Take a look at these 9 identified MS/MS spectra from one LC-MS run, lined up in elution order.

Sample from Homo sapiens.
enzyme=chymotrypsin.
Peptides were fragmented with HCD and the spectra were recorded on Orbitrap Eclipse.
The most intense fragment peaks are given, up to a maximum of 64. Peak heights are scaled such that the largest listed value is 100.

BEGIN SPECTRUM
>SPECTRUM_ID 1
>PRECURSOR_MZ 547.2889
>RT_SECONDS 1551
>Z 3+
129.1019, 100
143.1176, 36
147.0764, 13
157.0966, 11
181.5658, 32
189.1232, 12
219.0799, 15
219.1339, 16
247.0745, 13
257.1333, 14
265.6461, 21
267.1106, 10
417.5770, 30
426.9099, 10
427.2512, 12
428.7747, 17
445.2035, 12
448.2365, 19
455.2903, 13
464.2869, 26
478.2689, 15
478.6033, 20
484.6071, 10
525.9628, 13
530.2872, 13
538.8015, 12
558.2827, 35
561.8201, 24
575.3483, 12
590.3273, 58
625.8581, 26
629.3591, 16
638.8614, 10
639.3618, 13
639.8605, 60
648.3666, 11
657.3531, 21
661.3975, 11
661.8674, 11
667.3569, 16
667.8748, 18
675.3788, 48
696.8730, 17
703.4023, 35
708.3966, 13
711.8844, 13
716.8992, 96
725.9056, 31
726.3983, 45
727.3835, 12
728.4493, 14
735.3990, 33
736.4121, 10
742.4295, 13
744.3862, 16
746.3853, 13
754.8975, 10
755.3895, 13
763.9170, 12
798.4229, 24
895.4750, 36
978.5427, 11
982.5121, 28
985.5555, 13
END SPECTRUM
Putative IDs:
1. QRC[Carbamidomethyl]IVSPAGRHSASL at M+1 99%
Ion assignments: 219.1339 [y2+]; 727.3835 [y7+]; 798.4229 [y8+]; 895.4750 [y9+]; 448.2365 [y9++]; 982.5121 [y10+]; 445.2035 [b3+]; 558.2827 [b4+]; 657.3531 [b5+]; 744.3862 [b6+]; 530.2872 [a4+]; 629.3591 [a5+]

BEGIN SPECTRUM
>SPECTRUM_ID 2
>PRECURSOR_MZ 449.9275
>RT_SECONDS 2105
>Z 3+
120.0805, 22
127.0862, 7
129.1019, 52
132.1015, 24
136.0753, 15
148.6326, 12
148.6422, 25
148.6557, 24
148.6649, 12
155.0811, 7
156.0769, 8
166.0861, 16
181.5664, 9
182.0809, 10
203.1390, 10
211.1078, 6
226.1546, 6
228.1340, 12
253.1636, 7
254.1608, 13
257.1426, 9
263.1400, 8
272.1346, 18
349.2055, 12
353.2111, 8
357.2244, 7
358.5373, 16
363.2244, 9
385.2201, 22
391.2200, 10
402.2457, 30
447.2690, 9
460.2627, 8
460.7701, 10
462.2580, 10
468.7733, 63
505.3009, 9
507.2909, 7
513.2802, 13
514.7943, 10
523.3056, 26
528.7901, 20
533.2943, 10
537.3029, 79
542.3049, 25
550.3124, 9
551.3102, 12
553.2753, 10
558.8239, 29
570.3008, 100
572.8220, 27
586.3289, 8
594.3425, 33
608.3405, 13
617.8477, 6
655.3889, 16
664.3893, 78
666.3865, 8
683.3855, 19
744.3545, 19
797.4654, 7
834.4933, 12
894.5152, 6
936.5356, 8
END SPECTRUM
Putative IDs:
1. RDIQGLPRHAAL at M+1 99%
Ion assignments: 132.1015 [y1+]; 203.1390 [y2+]; 664.3893 [y6+]; 834.4933 [y8+]; 272.1346 [b2+]; 385.2201 [b3+]; 513.2802 [b4+]; 257.1426 [b4++]; 570.3008 [b5+]; 683.3855 [b6+]; 936.5356 [b8+]; 468.7733 [b8++]; 537.3029 [b9++]; 572.8220 [b10++]; 608.3405 [b11++]; 550.3124 [y5-NH3+]; 553.2753 [b5-NH3+]; 460.2627 [b8-NH3++]; 528.7901 [b9-NH3++]; 357.2244 [a3+]; 542.3049 [a5+]; 655.3889 [a6+]; 254.1608 [internal-PR]; 391.2200 [internal-PRH]; 462.2580 [internal-PRHA]; 533.2943 [internal-PRHAA]

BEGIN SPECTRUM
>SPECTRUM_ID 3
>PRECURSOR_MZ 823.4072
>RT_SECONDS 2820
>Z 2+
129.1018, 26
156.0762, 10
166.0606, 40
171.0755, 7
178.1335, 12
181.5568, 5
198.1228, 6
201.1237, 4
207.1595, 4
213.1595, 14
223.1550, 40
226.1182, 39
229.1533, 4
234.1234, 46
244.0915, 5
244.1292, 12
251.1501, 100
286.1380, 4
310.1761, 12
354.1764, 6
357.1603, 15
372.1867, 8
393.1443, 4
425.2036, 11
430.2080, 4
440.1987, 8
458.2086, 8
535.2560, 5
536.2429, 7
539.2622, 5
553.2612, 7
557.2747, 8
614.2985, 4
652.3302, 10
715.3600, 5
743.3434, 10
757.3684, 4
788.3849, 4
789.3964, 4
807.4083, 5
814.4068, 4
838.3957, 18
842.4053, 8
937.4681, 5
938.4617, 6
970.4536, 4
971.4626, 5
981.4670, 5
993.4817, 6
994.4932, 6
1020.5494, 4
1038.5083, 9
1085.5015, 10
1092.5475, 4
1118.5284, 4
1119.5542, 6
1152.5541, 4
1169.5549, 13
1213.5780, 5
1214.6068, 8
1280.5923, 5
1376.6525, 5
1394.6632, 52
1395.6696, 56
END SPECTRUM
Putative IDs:
1. LHPQMTVGEVQDKY at M+1 99%
Ion assignments: 310.1761 [y2+]; 425.2036 [y3+]; 553.2612 [y4+]; 652.3302 [y5+]; 838.3957 [y7+]; 937.4681 [y8+]; 1038.5083 [y9+]; 1169.5549 [y10+]; 1394.6632 [y12+]; 251.1501 [b2+]; 993.4817 [b9+]; 1092.5475 [b10+]; 535.2560 [y4-H2O+]; 1280.5923 [y11-NH3+]; 1376.6525 [y12-H2O+]; 223.1550 [a2+]; 198.1228 [internal-PQ-CO]; 201.1237 [internal-TV]; 226.1182 [internal-PQ]; 244.0915 [internal-QD]; 244.1292 [internal-DK]; 286.1380 [internal-VGE]; 357.1603 [internal-PQM]; 372.1867 [internal-QDK]; 458.2086 [internal-PQMT]; 557.2747 [internal-PQMTV]; 614.2985 [internal-PQMTVG]; 994.4932 [b9+ 13C]; 1395.6696 [y12+ 13C]

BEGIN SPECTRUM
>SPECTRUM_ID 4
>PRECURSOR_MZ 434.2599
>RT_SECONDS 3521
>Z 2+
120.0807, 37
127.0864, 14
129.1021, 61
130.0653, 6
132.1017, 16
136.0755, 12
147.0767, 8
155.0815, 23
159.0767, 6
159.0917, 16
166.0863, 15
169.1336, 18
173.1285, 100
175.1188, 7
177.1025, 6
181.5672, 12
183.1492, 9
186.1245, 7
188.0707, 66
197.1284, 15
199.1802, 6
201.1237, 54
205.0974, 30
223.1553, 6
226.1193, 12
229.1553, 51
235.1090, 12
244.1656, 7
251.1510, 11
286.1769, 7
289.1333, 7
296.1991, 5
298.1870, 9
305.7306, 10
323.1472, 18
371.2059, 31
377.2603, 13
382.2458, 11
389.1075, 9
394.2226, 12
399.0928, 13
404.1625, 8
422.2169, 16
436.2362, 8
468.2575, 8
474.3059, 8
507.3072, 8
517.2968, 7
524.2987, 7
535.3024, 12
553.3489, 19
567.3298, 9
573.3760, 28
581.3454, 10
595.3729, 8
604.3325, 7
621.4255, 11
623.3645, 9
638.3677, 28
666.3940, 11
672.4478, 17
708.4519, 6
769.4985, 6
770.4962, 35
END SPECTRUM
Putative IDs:
1. RVDPIGPL at M+1 99%
Ion assignments: 132.1017 [y1+]; 229.1553 [y2+]; 286.1769 [y3+]; 371.2059 [b3+]; 468.2575 [b4+]; 581.3454 [b5+]; 638.3677 [b6+]; 226.1193 [b4-NH3++]; 553.3489 [a5+]

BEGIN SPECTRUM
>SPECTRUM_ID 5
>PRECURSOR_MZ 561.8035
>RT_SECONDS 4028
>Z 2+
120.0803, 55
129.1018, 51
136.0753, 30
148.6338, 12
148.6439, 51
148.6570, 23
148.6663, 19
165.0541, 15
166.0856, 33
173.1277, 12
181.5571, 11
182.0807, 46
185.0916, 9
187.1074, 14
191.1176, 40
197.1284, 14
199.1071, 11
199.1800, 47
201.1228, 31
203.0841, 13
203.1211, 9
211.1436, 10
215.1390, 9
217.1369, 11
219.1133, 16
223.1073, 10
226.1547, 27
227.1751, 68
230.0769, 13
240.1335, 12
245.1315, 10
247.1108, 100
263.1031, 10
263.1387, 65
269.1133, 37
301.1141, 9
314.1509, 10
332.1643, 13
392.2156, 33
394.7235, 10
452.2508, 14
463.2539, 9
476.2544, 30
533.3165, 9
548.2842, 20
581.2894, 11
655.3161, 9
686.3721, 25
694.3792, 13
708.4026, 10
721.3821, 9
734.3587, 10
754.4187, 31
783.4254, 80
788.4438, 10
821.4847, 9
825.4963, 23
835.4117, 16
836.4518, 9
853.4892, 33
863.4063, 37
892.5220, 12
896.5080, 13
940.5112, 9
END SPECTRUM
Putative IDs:
1. NDAIRLAVSY at M+1 99%
Ion assignments: 182.0807 [y1+]; 269.1133 [y2+]; 708.4026 [y6+]; 821.4847 [y7+]; 892.5220 [y8+]; 230.0769 [b2+]; 301.1141 [b3+]; 754.4187 [b7+]; 853.4892 [b8+]; 940.5112 [b9+]; 825.4963 [a8+]; 136.0753 [imm Y]

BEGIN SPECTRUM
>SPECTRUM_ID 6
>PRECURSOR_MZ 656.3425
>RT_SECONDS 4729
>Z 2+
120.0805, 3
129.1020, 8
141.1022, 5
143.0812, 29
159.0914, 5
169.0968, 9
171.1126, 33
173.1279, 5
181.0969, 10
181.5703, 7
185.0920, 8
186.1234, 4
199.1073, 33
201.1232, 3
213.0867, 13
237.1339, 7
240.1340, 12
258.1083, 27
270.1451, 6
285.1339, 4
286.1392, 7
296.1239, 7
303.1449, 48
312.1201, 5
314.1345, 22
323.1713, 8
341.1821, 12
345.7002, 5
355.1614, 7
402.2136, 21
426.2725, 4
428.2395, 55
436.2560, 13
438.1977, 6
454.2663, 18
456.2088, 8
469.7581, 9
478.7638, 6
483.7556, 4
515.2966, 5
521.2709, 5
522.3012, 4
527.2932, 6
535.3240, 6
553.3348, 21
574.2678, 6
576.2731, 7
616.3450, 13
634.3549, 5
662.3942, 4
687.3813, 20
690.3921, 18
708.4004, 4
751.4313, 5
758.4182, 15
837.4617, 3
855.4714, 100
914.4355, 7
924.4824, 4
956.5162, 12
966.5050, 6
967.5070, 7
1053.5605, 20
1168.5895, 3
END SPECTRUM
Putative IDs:
1. AADPTPAATIVHF at M+1 99%
Ion assignments: 303.1449 [y2+]; 402.2136 [y3+]; 515.2966 [y4+]; 616.3450 [y5+]; 687.3813 [y6+]; 758.4182 [y7+]; 855.4714 [y8+]; 428.2395 [y8++]; 956.5162 [y9+]; 478.7638 [y9++]; 527.2932 [y10++]; 1168.5895 [y11+]; 143.0812 [b2+]; 258.1083 [b3+]; 355.1614 [b4+]; 456.2088 [b5+]; 285.1339 [y2-H2O+]; 837.4617 [y8-H2O+]; 469.7581 [y9-H2O++]; 438.1977 [b5-H2O+]; 141.1022 [internal-PA-CO]; 169.0968 [internal-PA]; 171.1126 [internal-PT-CO]; 181.0969 [internal-PT-H2O]; 185.0920 [internal-DP-CO]; 199.1073 [internal-PT]; 213.0867 [internal-DP]; 237.1339 [internal-VH]; 240.1340 [internal-PAA]; 270.1451 [internal-TPA]; 296.1239 [internal-DPT-H2O]; 314.1345 [internal-DPT]; 341.1821 [internal-TPAA]; 454.2663 [internal-PAATI]; 553.3348 [internal-PAATIV]; 120.0805 [imm F]

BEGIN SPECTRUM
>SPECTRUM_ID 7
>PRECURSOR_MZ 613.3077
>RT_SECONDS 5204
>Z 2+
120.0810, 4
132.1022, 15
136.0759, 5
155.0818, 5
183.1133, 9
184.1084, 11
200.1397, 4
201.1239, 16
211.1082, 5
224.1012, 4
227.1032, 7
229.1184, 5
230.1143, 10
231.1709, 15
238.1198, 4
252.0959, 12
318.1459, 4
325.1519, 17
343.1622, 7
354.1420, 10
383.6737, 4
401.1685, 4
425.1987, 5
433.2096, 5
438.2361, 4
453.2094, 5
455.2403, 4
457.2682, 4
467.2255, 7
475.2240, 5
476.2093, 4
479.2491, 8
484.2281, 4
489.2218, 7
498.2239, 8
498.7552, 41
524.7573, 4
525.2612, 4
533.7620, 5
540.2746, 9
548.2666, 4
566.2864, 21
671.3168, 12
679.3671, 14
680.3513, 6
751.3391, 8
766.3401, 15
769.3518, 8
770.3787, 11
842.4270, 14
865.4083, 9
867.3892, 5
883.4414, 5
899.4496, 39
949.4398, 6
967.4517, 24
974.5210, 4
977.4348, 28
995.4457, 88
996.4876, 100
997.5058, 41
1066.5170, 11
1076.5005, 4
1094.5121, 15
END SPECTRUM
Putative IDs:
1. AGTPGYLSPEVL + a sodium ion in place of a proton (+21.982 Da) (site open) 90%
Ion assignments: 132.1022 [y1+]; 231.1709 [y2+]; 479.2491 [y4+]; 566.2864 [y5+]; 679.3671 [y6+]; 842.4270 [y7+]; 899.4496 [y8+]; 230.1143 [b3+]; 995.4457 [b10+]; 1094.5121 [b11+]; 548.2666 [y5-H2O+]; 977.4348 [b10-H2O+]; 1076.5005 [b11-H2O+]; 967.4517 [a10+]; 1066.5170 [a11+]; 155.0818 [internal-PG]; 183.1133 [internal-LS-H2O]; 201.1239 [internal-LS]; 318.1459 [internal-PGY]; 136.0759 [imm Y]

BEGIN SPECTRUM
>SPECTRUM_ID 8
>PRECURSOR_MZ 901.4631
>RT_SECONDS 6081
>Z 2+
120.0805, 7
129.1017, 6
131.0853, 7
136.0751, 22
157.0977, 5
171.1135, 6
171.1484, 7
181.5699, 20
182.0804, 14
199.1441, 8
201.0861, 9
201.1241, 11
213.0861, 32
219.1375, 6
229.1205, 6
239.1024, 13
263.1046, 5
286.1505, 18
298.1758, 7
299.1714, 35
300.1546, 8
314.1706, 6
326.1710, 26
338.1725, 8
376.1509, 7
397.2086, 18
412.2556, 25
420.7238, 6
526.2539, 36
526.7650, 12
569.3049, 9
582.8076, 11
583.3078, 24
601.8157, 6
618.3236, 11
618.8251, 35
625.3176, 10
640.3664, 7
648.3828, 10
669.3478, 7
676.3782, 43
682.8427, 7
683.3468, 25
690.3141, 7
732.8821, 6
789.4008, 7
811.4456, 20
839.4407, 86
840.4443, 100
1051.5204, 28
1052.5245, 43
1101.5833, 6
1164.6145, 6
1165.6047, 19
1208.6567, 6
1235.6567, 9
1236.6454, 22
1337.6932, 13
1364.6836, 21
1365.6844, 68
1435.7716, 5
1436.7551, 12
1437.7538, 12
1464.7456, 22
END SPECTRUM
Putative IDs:
1. REPPPVYPDLAEVVGY at M+1 99%
Ion assignments: 182.0804 [y1+]; 239.1024 [y2+]; 338.1725 [y3+]; 286.1505 [b2+]; 676.3782 [b6+]; 839.4407 [b7+]; 1051.5204 [b9+]; 1164.6145 [b10+]; 582.8076 [b10++]; 1235.6567 [b11+]; 618.3236 [b11++]; 1364.6836 [b12+]; 682.8427 [b12++]; 648.3828 [a6+]; 811.4456 [a7+]; 300.1546 [internal-DLA]; 314.1706 [internal-LAE]; 326.1710 [internal-PDL]; 376.1509 [internal-YPD]; 397.2086 [internal-PDLA]; 526.2539 [internal-PDLAE]; 625.3176 [internal-PDLAEV]; 136.0751 [imm Y]; 583.3078 [b10++ 13C]; 618.8251 [b11++ 13C]; 683.3468 [b12++ 13C]; 840.4443 [b7+ 13C]; 1052.5245 [b9+ 13C]; 1365.6844 [b12+ 13C]

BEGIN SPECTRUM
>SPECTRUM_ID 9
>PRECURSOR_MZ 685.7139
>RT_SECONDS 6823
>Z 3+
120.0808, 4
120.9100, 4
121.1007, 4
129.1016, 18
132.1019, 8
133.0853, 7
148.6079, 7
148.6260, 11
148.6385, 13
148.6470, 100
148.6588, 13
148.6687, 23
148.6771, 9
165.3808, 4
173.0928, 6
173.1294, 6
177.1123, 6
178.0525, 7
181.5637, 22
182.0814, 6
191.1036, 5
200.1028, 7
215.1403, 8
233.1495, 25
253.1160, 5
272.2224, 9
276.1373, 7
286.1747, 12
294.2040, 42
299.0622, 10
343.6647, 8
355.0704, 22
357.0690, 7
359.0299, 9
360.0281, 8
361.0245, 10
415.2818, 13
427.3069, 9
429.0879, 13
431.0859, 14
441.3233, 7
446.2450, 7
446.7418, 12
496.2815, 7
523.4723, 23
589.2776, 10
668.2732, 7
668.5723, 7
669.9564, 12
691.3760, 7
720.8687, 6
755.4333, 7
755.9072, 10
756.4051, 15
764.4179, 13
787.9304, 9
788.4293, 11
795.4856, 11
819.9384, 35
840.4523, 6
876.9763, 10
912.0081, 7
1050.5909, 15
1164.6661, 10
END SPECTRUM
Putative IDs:
1. AQM[Oxidation]KNPILERLAEQIATL 90%
Ion assignments: 132.1019 [y1+]; 233.1495 [y2+]; 200.1028 [b2+]; 589.2776 [b5+]; 343.6647 [b6++]; 691.3760 [b12++]; 755.9072 [b13++]; 819.9384 [b14++]; 912.0081 [b16++]; 215.1403 [y2-H2O+]; 286.1747 [y3-H2O+]; 756.4051 [b13++ 13C]